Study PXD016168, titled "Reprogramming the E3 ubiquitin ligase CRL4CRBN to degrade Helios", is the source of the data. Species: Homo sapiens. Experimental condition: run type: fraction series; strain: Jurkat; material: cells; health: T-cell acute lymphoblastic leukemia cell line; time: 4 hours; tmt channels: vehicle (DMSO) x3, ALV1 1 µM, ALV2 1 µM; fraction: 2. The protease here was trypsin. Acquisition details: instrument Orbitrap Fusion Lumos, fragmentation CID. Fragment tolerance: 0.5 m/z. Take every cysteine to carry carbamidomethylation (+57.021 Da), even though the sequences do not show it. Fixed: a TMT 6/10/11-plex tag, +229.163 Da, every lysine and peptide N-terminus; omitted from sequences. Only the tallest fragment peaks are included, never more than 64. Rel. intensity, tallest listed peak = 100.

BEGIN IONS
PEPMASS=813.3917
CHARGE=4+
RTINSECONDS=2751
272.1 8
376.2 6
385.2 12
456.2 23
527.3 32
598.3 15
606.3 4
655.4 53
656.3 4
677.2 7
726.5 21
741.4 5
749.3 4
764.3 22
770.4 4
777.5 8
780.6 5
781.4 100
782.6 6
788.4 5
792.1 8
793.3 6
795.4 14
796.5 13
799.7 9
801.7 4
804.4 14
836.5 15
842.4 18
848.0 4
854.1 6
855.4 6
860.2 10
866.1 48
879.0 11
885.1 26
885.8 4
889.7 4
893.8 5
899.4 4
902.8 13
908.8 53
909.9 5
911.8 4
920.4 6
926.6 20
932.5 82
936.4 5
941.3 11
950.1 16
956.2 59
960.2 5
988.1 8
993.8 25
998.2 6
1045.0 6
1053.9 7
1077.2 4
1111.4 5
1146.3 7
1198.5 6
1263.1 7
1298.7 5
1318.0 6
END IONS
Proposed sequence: EENAGAEAAQSLSHEQPQDSSEAGAAALPR 90%
Modifications: only the fixed ones | Chemical formula: C130[13C]4H213N40[15N]O53 | Error: +1.2 ppm | Backbone bonds with an ion: 13 of 29 | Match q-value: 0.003 | Source protein: Protein TASOR (TASOR, Q9UK61) | Organism: Homo sapiens | Order taken from the database: E1-A4, G5-E15, P17-Q18, P29-R30
Marked peaks: {"y2": 272.1, "y3": 385.2, "y4": 456.2, "y5": 527.3, "y6": 598.3, "y7": 655.4, "y8": 726.5, "y15++": 749.3, "y9": 855.4, "y26+++": 860.2, "b16-H2O++": 932.5, "b16++": 941.3, "b18-H2O++": 1045.0, "b18++": 1053.9, "b19++": 1111.4, "b21++": 1198.5, "b22++": 1263.1, "b23++": 1298.7, "b24-H2O++": 1318.0}